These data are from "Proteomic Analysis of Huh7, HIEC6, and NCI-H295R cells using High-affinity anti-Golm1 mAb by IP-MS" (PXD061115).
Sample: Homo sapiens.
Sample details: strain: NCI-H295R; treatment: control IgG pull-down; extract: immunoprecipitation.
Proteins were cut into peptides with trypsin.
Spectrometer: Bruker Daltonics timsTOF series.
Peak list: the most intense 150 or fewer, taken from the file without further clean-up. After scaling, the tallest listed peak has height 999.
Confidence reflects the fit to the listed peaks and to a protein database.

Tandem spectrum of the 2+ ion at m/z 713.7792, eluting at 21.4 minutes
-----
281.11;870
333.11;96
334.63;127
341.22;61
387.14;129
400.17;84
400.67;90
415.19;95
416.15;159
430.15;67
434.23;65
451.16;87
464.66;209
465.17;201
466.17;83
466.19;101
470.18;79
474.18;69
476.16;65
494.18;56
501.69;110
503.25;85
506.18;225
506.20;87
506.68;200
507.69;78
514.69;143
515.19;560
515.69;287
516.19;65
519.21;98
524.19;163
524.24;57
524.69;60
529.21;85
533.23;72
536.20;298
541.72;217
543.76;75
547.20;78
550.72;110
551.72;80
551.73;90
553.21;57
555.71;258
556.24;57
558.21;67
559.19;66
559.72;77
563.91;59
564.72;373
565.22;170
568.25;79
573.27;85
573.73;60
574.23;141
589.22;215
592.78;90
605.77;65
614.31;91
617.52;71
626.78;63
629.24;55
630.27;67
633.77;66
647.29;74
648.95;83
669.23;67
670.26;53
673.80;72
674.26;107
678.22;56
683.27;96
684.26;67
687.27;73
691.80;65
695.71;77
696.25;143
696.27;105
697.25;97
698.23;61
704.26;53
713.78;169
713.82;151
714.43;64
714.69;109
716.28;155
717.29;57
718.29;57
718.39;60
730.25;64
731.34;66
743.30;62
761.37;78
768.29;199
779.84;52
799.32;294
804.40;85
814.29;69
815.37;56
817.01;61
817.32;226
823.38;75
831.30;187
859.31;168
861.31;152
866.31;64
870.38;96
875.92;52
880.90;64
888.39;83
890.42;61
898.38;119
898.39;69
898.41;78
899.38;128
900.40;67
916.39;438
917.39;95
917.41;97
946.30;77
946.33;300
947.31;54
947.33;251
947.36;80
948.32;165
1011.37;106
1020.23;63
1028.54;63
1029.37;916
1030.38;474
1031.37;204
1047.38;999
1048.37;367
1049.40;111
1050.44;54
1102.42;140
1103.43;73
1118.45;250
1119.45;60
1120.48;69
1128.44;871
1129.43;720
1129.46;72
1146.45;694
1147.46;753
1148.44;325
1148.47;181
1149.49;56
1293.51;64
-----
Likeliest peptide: DDPHAC[Carbamidomethyl]YSTVFD, 99%
Calculated mass: 1425.5507 Da
Taxon: Bos taurus
Neutral mass: 1425.544 Da
Peak assignments:
- 281.11: y2
- 430.15: b7(2+)
- 464.66: b8-18(2+)
- 465.17: b8-18(2+) 13C
- 466.19: internal PHAC[Carbamidomethyl]
- 515.19: b9-18(2+)
- 515.69: b9-18(2+) 13C
- 516.19: b9-18(2+) 13C2
- 524.19: b9(2+)
- 524.69: b9(2+) 13C
- 536.20: b5
- 564.72: b10-18(2+)
- 565.22: b10-18(2+) 13C
- 573.73: b10(2+)
- 678.22: b6-18
- 696.25: b6
- 697.25: b6 13C
- 713.78: parent(2+)
- 716.28: internal PHAC[Carbamidomethyl]YS
- 717.29: internal PHAC[Carbamidomethyl]YS 13C
- 831.30: a7
- 859.31: b7
- 946.33: b8
- 947.33: b8 13C
- 1029.37: b9-18
- 1030.38: b9-18 13C
- 1031.37: b9-18 13C2
- 1047.38: b9
- 1118.45: a10
- 1119.45: a10 13C
- 1128.44: b10-18
- 1129.43: b10-18 13C
- 1146.45: b10
- 1147.46: b10 13C
- 1148.47: b10 13C2
- 1293.51: b11